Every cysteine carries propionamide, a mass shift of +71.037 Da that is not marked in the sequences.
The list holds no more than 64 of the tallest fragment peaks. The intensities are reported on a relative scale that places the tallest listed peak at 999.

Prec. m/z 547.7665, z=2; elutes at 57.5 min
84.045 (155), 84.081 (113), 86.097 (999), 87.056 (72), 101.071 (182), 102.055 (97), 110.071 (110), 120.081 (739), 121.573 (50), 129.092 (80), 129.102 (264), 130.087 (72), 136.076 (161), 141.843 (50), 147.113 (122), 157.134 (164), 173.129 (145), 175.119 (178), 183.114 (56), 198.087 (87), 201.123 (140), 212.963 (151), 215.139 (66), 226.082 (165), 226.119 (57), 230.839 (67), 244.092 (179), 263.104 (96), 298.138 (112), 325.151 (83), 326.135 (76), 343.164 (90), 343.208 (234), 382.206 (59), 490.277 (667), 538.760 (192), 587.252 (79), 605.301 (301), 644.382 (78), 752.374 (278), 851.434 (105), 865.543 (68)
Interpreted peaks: 84.045 Imm-Q-17; 101.071 a1; 120.081 Imm-F; 175.119 y1; 226.082 b2-18; 244.092 b2; 263.104 internal FD; 325.151 b3-18; 326.135 b3-17; 343.164 b3; 343.208 y3; 490.277 y4; 538.760 precursor-18^2; 587.252 b5-18; 605.301 y5; 752.374 y6; 851.434 y7
Plausible peptides:
1. QDVFDFPAR 0.99
Modifications: none; Elemental formula: C50H71N13O15; Calculated mass: 1093.5193 Da; Precursor mass error: -0.7 ppm; Explained intensity: 52%; Backbone bonds with an ion: 6 of 8; Protein match: Nucleoporin 210 (NUP210, F1MPW7); Position in protein: 1619-1627; Taxon: Bos taurus

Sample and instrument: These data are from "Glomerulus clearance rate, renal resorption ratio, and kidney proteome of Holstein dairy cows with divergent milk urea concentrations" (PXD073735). The sample material stems from Bos taurus. Experimental condition: strain: German Holstein; material: kidney cortex and medulla; medium: total mixed ration, 15% crude protein. The proteins were cleaved with trypsin. Instrument = Q Exactive HF.